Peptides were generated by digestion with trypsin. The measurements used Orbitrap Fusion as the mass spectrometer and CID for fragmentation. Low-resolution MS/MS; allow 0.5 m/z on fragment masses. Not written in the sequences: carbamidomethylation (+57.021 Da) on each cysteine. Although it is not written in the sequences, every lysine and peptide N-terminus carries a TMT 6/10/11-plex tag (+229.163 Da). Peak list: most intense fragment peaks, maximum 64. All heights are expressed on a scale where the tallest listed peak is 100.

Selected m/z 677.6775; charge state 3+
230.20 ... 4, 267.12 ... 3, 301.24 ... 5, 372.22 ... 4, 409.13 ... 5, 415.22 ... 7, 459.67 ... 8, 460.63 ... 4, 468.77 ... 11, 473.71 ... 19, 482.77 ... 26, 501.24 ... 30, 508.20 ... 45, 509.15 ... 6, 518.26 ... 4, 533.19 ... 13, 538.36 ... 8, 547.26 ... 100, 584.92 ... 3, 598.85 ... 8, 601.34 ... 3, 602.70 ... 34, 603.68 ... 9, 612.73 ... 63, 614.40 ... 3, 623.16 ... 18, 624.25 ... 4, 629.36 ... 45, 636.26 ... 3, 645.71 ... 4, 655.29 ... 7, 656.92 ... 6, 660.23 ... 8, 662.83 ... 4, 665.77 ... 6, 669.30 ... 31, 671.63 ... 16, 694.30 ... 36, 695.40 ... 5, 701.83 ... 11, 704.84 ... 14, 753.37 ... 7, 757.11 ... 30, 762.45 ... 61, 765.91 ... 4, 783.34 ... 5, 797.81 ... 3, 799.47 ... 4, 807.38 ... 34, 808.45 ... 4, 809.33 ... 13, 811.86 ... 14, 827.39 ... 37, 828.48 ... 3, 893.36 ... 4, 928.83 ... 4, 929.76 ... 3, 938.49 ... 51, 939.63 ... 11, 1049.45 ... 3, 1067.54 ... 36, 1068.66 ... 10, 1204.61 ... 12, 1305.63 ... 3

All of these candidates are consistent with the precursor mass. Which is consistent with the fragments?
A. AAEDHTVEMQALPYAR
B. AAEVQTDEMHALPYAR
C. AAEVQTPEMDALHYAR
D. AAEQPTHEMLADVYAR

D. The b and y ions that match come to 10 for A, 12 for B, 9 for C and 26 for D.

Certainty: almost certain, 99%
Fragment matches:
m/z 301.24: b(1)
m/z 372.22: b(2)
m/z 409.13: y(3)
m/z 473.71: b(7)-H2O^2
m/z 482.77: b(7)^2
m/z 501.24: b(3)
m/z 508.20: y(4)
m/z 509.15: y(4) isotope
m/z 538.36: b(8)-H2O^2
m/z 547.26: b(8)^2
m/z 601.34: a(4)
m/z 602.70: y(10)^2
m/z 612.73: b(9)^2
m/z 623.16: y(5)
m/z 624.25: y(5) isotope
m/z 629.36: b(4)
m/z 669.30: b(10)^2
m/z 671.63: p-H2O^3
m/z 694.30: y(6)
m/z 695.40: y(6) isotope
m/z 701.83: y(12)^2
m/z 704.84: b(11)^2
m/z 753.37: b(12)-H2O^2
m/z 757.11: y(13)-H2O^2
m/z 762.45: b(12)^2
m/z 765.91: y(13)^2
m/z 807.38: y(7)
m/z 808.45: y(7) isotope
m/z 809.33: b(6)-H2O
m/z 811.86: b(13)^2
m/z 827.39: b(6)
m/z 828.48: b(6) isotope
m/z 893.36: b(14)^2
m/z 928.83: b(15)^2
m/z 938.49: y(8)
m/z 939.63: y(8) isotope
m/z 1049.45: y(9)-H2O
m/z 1067.54: y(9)
m/z 1068.66: y(9) isotope
m/z 1204.61: y(10)
m/z 1305.63: y(11)